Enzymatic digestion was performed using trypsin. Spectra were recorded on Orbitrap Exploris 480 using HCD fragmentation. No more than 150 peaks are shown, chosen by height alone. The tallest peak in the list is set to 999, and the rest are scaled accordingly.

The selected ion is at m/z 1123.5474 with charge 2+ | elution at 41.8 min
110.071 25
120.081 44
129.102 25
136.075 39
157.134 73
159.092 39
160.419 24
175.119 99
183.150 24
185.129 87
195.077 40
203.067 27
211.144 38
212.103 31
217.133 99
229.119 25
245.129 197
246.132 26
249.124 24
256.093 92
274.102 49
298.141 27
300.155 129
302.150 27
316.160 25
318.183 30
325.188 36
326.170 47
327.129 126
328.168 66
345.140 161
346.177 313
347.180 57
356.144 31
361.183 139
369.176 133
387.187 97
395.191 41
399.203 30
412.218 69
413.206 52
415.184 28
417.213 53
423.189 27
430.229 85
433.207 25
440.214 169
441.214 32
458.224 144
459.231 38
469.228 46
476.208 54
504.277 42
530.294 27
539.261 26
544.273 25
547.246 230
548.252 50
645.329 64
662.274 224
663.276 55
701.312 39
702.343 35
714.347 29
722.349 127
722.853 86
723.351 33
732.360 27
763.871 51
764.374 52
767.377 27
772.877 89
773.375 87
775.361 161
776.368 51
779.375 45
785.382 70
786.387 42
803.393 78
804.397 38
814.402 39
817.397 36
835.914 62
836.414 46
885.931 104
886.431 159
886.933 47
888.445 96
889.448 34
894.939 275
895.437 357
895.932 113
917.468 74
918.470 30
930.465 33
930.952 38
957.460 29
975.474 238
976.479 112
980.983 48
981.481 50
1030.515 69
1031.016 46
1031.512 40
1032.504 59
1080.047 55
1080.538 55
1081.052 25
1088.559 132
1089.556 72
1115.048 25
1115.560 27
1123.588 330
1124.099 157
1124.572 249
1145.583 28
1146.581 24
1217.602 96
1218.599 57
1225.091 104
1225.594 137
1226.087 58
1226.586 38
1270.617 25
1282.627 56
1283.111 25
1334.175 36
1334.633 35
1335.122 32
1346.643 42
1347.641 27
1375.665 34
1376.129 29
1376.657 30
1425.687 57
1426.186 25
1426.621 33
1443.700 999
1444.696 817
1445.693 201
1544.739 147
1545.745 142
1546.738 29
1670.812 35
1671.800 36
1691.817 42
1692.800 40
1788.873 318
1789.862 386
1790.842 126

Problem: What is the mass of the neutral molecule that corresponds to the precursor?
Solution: Mass (neutral) 2245.080 Da, computed as (m/z − 1.00728) × 2.

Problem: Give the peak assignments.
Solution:
- immonium F, 120.081
- a2, 157.134
- y1, 175.119
- b2, 185.129
- internal DS, 203.067
- internal PF-CO, 217.133
- internal LD, 229.119
- internal PF, 245.129
- internal PF M+1, 246.132
- internal FT, 249.124
- internal DSA-H2O, 256.093
- internal DSA, 274.102
- b3, 300.155
- internal PFT-H2O, 328.168
- internal PFT, 346.177
- internal PFT M+1, 347.180
- internal PEE, 356.144
- y3, 361.183
- b4-H2O, 369.176
- b4, 387.187
- internal IDAD, 415.184
- internal APFT, 417.213
- a5, 430.229
- b5-H2O, 440.214
- b5-H2O M+1, 441.214
- b5, 458.224
- b5 M+1, 459.231
- internal PEEL, 469.228
- y4, 476.208
- y5, 547.246
- y5 M+1, 548.252
- y6, 662.274
- y6 M+1, 663.276
- internal PFTPEE, 701.312
- b7, 702.343
- y13^2, 722.349
- y13^2 M+1, 722.853
- y13^2 M+2, 723.351
- y14-H2O^2, 763.871
- y14-H2O^2 M+1, 764.374
- y14^2, 772.877
- y14^2 M+1, 773.375
- y7, 775.361
- y7 M+1, 776.368
- b8-H2O, 785.382
- b8-H2O M+1, 786.387
- b8, 803.393
- b8 M+1, 804.397
- y16-H2O^2, 885.931
- y16-NH3^2, 886.431
- y16-NH3^2 M+1, 886.933
- y8, 888.445
- y8 M+1, 889.448
- y16^2, 894.939
- y16^2 M+1, 895.437
- y16^2 M+2, 895.932
- y17^2, 930.465
- y9-H2O, 957.460
- y9, 975.474
- y9 M+1, 976.479
- y10, 1088.559
- y10 M+1, 1089.556
- y11, 1217.602
- y11 M+1, 1218.599
- y12, 1346.643
- y12 M+1, 1347.641
- y13-H2O, 1425.687
- y13, 1443.700
- y13 M+1, 1444.696
- y13 M+2, 1445.693
- y14, 1544.739
- y14 M+1, 1545.745
- y14 M+2, 1546.738
- y15, 1691.817
- y16, 1788.873
- y16 M+1, 1789.862

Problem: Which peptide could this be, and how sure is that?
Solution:
  ALDSAPFTPEELSLIDADADR - secure, 99%

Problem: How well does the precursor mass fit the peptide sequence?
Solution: Error in ppm: +2.3 (calculated m/z 1123.5448).